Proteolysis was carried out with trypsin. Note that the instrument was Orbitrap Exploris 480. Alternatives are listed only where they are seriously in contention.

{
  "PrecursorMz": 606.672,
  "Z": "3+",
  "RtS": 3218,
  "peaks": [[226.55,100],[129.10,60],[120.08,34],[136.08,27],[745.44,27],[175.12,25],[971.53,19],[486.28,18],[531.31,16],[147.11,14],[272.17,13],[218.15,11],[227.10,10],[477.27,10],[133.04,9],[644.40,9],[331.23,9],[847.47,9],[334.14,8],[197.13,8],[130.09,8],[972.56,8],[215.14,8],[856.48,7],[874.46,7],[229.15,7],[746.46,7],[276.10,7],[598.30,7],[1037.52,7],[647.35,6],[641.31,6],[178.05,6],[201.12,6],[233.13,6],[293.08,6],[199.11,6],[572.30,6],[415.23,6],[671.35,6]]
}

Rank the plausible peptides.
FKNKEISPETLAEIAK - high, 99%

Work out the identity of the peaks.
120.08,Imm-F
129.10,y1-H2O
130.09,y1-NH3
147.11,y1
201.12,y2-NH3
218.15,y2
331.23,y3
415.23,b7-H2O²⁺
477.27,y9-H2O²⁺
486.28,y9²⁺
531.31,y5
641.31,internal PETLAE
644.40,y6
647.35,b5
671.35,b12-NH3²⁺
745.44,y7
847.47,b7
856.48,y8-H2O
971.53,y9